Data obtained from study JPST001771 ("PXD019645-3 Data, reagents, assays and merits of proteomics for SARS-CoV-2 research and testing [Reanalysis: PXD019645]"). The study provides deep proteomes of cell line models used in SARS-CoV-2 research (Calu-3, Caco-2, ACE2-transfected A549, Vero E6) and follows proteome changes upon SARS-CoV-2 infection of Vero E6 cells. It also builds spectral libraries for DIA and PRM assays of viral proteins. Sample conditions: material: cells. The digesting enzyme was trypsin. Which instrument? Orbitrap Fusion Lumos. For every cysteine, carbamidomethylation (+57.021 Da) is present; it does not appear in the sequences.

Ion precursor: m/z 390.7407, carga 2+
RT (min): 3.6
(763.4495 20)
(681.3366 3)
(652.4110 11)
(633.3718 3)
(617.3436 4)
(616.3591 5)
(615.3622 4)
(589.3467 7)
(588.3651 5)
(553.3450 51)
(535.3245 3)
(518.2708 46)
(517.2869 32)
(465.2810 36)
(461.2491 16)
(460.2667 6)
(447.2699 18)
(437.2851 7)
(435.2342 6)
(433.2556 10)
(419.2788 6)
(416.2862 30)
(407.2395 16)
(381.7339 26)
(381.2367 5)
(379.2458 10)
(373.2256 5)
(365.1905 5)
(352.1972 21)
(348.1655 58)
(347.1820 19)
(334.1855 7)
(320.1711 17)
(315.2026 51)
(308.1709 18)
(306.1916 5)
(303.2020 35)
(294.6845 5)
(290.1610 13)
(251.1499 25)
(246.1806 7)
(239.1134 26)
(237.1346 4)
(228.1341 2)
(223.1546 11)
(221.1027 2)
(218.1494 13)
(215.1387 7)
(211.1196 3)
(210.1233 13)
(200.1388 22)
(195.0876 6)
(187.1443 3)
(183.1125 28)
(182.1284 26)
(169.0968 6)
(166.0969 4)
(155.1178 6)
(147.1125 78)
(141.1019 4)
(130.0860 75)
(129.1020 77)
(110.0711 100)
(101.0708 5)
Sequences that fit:
1. QVHLGVK 50%
2. QVHIGVK 50%
Leucine and isoleucine cannot be told apart here.
Observed mass: 779.467 Da
Assigned peaks (best match):
* 101.0708 = a1
* 110.0711 = immonium H
* 129.1020 = y1-H2O
* 130.0860 = y1-NH3
* 147.1125 = y1
* 200.1388 = a2
* 210.1233 = b2-H2O
* 223.1546 = internal-HL-CO
* 228.1341 = b2
* 237.1346 = internal-VH
* 246.1806 = y2
* 251.1499 = internal-HL
* 303.2020 = y3
* 308.1709 = internal-HLG
* 347.1820 = b3-H2O
* 348.1655 = b3-NH3
* 365.1905 = b3
* 381.7339 = precursor-H2O++
* 407.2395 = internal-VHLG
* 416.2862 = y4
* 460.2667 = b4-H2O
* 461.2491 = b4-NH3
* 517.2869 = b5-H2O
* 518.2708 = b5-NH3
* 553.3450 = y5
* 616.3591 = b6-H2O
* 617.3436 = b6-NH3
* 652.4110 = y6